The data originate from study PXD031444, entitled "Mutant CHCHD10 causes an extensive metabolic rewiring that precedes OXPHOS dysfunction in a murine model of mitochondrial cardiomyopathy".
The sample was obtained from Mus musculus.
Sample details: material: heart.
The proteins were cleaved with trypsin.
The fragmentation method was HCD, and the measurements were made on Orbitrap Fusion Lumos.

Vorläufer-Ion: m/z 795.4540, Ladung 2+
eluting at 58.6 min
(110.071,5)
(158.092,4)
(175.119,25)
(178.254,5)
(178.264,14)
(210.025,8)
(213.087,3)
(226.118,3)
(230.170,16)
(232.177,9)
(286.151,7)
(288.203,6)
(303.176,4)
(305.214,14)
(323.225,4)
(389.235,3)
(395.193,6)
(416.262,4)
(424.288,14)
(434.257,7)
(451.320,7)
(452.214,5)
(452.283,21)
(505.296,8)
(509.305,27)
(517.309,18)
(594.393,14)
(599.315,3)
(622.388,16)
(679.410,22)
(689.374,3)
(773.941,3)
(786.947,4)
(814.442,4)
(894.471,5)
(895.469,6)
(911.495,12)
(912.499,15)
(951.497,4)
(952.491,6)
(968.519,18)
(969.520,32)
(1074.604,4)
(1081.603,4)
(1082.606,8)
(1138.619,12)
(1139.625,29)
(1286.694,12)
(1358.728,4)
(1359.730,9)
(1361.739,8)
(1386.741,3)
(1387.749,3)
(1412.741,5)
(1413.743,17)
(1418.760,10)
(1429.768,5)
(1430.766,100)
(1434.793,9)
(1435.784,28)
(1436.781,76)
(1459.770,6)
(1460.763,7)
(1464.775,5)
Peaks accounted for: 158.092 y1-NH3+, 175.119 y1+, 286.151 y2-NH3+, 303.176 y2+, 305.214 whole tag, 395.193 internal PPAE, 416.262 y3+, 424.288 a1+, 452.283 b1+, 509.305 b2+, 517.309 y4+, 594.393 a3+, 622.388 b3+, 679.410 b4+, 814.442 y7+, 894.471 y8-NH3+, 911.495 y8+, 951.497 y9-NH3+, 968.519 y9+, 1081.603 y10+, 1138.619 y11+
Likeliest peptide: (+304.21)-FGIGPPAETIQR - 0.99
Calculated monoisotopic mass: 1588.8898 Da
Precursor error: +2.3 ppm
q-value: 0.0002
Protein: Titin (Ttn, A2ASS6)
Location: 17780-17791
Observed mass: 1588.893 Da
Order not fixed by the main ion series: P6-E8